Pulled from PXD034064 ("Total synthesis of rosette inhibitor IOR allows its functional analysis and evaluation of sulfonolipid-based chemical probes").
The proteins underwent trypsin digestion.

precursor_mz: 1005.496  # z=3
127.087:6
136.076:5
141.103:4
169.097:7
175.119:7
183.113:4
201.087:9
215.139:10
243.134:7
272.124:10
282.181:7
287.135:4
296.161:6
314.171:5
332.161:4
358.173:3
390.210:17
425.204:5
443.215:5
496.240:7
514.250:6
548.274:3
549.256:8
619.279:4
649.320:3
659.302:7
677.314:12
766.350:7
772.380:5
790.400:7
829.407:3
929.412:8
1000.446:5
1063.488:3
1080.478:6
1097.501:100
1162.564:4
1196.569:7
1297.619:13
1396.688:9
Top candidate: unknown
Neutral mass: 3013.466 Da